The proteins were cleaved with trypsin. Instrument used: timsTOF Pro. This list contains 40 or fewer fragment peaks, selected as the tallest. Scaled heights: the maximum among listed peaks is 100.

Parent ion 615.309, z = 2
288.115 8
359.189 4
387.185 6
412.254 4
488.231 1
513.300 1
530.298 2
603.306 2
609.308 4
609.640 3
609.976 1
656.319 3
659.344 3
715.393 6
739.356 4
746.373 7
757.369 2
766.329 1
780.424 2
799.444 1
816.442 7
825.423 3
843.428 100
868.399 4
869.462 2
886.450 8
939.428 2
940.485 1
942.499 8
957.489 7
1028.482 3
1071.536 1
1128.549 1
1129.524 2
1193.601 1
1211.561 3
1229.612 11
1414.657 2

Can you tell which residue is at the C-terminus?
Arginine (R).

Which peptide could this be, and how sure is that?
TGEVPSEQQVR, probability 0.99

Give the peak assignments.
530.298 y4; 659.344 y5; 746.373 y6; 843.428 y7; 942.499 y8; 1071.536 y9; 1128.549 y10; 288.115 b3; 387.185 b4; 825.423 y7-H2O; 359.189 a4; 1229.612 precursor

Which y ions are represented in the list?
y4, y5, y6, y7, y8, y9 and y10.

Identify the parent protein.
Citrate synthase (PDIGIT_LOCUS4129, A0A9W4UB99), residues 129 to 139.

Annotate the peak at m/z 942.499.
Assignment for m/z 942.499: y8, i.e. the last 8 residues (VPSEQQVR), charge 1+.